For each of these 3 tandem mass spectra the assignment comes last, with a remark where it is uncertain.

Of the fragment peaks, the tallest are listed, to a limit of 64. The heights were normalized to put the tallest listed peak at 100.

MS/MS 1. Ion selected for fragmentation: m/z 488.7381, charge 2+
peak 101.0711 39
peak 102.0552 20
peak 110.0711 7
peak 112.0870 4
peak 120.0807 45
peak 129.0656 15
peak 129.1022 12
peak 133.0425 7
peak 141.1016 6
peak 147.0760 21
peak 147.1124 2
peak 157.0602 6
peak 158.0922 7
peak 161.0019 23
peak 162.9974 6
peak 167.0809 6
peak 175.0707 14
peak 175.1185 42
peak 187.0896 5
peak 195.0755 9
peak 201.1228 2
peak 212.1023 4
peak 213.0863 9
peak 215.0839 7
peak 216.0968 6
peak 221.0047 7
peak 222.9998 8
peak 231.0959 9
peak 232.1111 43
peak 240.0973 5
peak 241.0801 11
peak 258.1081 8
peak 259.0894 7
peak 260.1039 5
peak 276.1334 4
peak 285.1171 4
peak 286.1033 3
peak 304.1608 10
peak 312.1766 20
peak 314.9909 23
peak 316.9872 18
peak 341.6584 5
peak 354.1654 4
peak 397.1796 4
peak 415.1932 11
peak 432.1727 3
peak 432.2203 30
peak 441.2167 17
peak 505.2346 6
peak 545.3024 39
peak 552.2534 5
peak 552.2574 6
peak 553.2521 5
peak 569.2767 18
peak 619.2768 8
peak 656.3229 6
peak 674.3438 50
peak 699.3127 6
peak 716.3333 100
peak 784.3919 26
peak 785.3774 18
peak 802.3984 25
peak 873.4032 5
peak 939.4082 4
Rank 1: SSQEIQER
Posterior probability: 0.99
Modifications: none | Theoretical neutral mass: 975.4621 Da | Matched intensity: 41% | Cleavages seen: 6 of 7 | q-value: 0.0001 | Order taken from the database: none
Annotation: y1+ 175.1185 | y2+ 304.1608 | y3+ 432.2203 | y4+ 545.3024 | y5+ 674.3438 | y6+ 802.3984 | b2+ 175.0707 | b4+ 432.1727 | y1-NH3+ 158.0922 | y3-NH3+ 415.1932 | y6-H2O+ 784.3919 | y6-NH3+ 785.3774 | b2-H2O+ 157.0602 | b3-H2O+ 285.1171 | b3-NH3+ 286.1033 | a2+ 147.0760 | Q immonium 101.0711 | E immonium 102.0552 | R-NH3 immonium 112.0870

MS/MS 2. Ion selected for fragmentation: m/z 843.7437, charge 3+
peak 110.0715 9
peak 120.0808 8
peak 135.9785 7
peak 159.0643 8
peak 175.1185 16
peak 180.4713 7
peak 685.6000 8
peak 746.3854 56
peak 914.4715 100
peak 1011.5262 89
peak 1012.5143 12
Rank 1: LGIDDLVHFDFMDPPAPETLMR
Posterior probability: 0.60
Annotation: y1+ 175.1185 | y6+ 746.3854 | y8+ 914.4715 | y9+ 1011.5262 | H immonium 110.0715 | F immonium 120.0808

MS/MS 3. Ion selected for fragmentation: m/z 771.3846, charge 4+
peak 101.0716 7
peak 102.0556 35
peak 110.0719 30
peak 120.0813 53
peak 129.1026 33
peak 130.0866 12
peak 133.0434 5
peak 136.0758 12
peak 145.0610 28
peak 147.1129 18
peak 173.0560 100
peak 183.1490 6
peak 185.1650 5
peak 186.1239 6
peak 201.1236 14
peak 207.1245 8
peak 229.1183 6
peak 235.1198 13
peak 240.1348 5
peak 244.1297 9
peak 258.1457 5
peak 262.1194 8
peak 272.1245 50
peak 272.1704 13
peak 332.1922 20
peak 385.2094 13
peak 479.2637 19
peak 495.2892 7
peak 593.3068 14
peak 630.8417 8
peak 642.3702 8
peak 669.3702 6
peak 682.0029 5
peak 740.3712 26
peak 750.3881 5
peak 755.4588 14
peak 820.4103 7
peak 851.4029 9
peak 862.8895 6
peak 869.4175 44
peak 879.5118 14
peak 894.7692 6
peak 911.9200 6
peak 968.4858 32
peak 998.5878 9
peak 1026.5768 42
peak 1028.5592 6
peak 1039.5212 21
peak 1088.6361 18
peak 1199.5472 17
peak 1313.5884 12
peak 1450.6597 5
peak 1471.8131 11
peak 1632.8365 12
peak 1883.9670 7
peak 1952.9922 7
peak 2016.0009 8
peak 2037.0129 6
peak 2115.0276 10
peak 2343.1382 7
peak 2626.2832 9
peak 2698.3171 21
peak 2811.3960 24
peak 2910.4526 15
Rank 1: DGVIEASINHEKGYVQSKEMIDIYSTR
Posterior probability: 0.60
Annotation: y23+ 2698.3171 | y24+ 2811.3960 | y25+ 2910.4526 | b2+ 173.0560 | b3+ 272.1245 | b4+ 385.2094 | a2+ 145.0610 | a3+ 244.1297 | Q immonium 101.0716 | E immonium 102.0556 | H immonium 110.0719 | Y immonium 136.0758

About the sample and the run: Sample source (organism): Homo sapiens. Affinity-based chemoproteomics was used to find protein targets of the G9a/GLP inhibitor UNC0638 and its inactive control UNC0737. A biotinylated UNC0638 analogue on streptavidin beads enriched binders from MCF7 or PBMC lysates pre-incubated with DMSO, UNC0638 or UNC0737 as competitors. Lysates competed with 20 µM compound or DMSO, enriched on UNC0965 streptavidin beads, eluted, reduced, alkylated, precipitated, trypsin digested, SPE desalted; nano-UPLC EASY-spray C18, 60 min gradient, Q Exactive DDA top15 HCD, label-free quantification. enzyme=trypsin. The mass spectrometer was Q Exactive. Note that fragments of known charge are reported as if singly charged.